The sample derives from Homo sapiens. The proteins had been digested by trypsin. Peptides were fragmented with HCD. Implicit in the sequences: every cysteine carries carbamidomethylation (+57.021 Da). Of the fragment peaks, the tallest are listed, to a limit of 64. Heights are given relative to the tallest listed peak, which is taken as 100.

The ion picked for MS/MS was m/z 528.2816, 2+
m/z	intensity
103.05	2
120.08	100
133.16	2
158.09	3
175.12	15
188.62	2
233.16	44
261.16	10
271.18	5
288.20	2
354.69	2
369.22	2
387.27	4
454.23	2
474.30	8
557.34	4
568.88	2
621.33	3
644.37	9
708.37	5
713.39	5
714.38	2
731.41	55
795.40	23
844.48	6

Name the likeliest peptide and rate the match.
FLSSM[+15.9949]SVLR
Confidence: 99%
Alternatives: none found

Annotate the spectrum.
175.12 = y1 +R | 288.20 = y2 +L | 387.27 = y3 +V | 474.30 = y4 +S | 621.33 = y5 +M[+15.9949] | 708.37 = y6 +S | 354.69 = y6^2+ | 795.40 = y7 +S | 261.16 = b2 +FL | 158.09 = y1-NH3 | 271.18 = y2-NH3 | 644.37 = y6-CH4SO | 731.41 = y7-CH4SO | 233.16 = a2 | 120.08 = imm. F

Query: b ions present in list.
b2.